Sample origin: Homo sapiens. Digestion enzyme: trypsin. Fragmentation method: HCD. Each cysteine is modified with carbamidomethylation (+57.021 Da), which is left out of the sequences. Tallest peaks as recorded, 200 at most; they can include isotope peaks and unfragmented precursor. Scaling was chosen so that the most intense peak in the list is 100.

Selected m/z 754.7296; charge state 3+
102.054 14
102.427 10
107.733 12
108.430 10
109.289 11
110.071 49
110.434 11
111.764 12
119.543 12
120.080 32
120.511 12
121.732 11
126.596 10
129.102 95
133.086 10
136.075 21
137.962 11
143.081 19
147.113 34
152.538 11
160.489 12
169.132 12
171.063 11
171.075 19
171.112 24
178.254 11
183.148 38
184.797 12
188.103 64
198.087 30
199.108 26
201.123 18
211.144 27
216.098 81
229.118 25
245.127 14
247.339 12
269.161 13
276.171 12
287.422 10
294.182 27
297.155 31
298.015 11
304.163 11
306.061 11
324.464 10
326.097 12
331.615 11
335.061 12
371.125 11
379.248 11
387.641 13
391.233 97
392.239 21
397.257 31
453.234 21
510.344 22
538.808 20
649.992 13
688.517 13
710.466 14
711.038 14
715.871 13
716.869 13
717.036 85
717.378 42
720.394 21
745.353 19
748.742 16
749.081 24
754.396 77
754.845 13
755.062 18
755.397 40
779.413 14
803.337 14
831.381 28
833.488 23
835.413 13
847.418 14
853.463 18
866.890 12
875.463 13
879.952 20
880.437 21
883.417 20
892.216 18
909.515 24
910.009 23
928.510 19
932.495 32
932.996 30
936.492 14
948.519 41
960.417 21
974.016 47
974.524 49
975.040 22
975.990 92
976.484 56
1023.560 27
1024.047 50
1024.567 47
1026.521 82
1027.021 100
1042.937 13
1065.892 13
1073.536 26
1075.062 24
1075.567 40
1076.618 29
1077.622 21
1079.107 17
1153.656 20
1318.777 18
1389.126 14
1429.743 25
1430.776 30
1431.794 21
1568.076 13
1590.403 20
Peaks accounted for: 147.113 y(1) +K, 294.182 y(2) +F, 391.233 y(3) +P, 304.163 y(5)^2+ +TD, 720.394 y(6) +I, 833.488 y(7) +I, 948.519 y(8) +D, 1076.618 y(9) +K, 538.808 y(9)^2+, 875.463 y(15)^2+, 932.495 y(17)^2+ +GG, 975.990 y(18)^2+ +S, 1026.521 y(19)^2+ +T, 1075.062 y(20)^2+ +P, 717.036 y(20)^3+, 211.144 b(2) +LP, 831.381 b(9), 936.492 b(18)^2+, 129.102 y(1)-18, 276.171 y(2)-18, 245.127 y(4)-17^2+, 183.148 a(2), 748.742 precursor-18^3+, 120.080 immonium F, 392.239 y(3) isotope, 749.081 precursor-18^3+ isotope, 932.996 y(17)^2+ isotope, 976.484 y(18)^2+ isotope, 1027.021 y(19)^2+ isotope, 1075.567 y(20)^2+ isotope, 1077.622 y(9) isotope
Candidate: LPTSGGCSALELKDIITDPFK, probability 0.99
Modified residues: only the fixed ones
Chemical formula: C100H164N24O33S
Theoretical neutral mass: 2261.1613 Da
Error: +2.5 ppm
Backbone bonds with an ion: 14 of 20
From protein: Arsenite methyltransferase (AS3MT, Q9HBK9)
Residues: 328-348
Residues the ladder does not order: C7-A9, L10-L12, T17-D18